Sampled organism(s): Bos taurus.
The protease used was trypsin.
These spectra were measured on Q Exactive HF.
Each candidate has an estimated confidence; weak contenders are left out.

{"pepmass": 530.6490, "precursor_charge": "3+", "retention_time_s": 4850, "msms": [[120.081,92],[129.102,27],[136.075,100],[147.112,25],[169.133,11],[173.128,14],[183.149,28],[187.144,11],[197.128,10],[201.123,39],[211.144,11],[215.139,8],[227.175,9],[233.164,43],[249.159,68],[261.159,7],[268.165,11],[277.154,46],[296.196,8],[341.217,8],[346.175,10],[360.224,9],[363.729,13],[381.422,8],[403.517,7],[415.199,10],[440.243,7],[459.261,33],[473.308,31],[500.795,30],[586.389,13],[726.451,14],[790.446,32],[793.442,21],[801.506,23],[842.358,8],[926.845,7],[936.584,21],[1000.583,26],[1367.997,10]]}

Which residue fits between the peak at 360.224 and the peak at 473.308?
The difference is 113.084, which corresponds to leucine or isoleucine (L/I), residue mass 113.084.

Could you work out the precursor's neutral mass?
The neutral mass is 1588.925 Da, from (m/z − 1.00728) × 3.

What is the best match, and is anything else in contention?
- LYVTIPLGM(ox)ILNVK, 99%

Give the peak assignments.
129.102 y1-H2O | 136.075 imm Y | 147.112 y1 | 173.128 int VT-CO | 183.149 int IP-CO | 187.144 int TI-CO | 197.128 int TI-H2O | 201.123 int VT | 211.144 int IP | 215.139 int TI | 227.175 int IL | 249.159 a2 | 268.165 int PLG | 277.154 b2 | 341.217 int ILN | 360.224 y3 | 415.199 int PLGM(ox) | 459.261 b4-H2O | 473.308 y4 | 500.795 y9++ | 586.389 y5 | 726.451 y7-CH4SO | 790.446 y7 | 936.584 y9-CH4SO | 1000.583 y9

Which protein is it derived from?
BPI fold-containing family A member 1 (BPIFA1, Q8SPU5), residues 129 to 142.

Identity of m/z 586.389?
The ion y5 accounts for m/z 586.389: the last 5 residues (ILNVK), charge 1+.

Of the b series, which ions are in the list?
b2.